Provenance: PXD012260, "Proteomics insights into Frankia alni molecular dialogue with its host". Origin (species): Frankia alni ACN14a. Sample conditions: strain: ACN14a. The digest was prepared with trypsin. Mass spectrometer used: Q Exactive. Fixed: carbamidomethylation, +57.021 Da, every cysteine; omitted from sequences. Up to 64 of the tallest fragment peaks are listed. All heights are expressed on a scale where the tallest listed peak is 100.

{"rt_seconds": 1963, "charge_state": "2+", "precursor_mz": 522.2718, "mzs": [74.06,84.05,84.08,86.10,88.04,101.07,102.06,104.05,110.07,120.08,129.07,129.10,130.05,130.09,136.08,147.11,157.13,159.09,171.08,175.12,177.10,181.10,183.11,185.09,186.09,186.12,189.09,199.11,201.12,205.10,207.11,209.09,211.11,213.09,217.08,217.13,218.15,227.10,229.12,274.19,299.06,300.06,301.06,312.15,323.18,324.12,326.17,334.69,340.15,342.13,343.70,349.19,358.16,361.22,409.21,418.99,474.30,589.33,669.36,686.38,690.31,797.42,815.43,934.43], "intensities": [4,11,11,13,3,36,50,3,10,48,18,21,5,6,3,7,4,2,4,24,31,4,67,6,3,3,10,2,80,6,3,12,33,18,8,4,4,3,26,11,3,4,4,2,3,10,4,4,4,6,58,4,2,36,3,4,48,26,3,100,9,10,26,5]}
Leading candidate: EVEPDLSVR
Reliability: 0.99
Modified residues: none | Elemental formula: C44H74N12O17 | Calculated monoisotopic mass: 1042.5295 Da | Cleavages seen: 7 of 8 | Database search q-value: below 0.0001 | Protein's organism: Frankia alni | Measured neutral mass: 1042.529 Da
Ions assigned:
175.12: y1+
274.19: y2+
361.22: y3+
474.30: y4+
589.33: y5+
686.38: y6+
343.70: y6++
815.43: y7+
229.12: b2+
358.16: b3+
669.36: y6-NH3+
334.69: y6-H2O++
797.42: y7-H2O+
211.11: b2-H2O+
340.15: b3-H2O+
102.06: a1+
201.12: a2+
185.09: int PD-CO
199.11: int EP-CO
209.09: int EP-H2O
213.09: int PD
227.10: int EP
324.12: int EPD-H2O
326.17: int VEP
342.13: int EPD
84.05: immonium E-H2O
86.10: immonium L/I
88.04: immonium D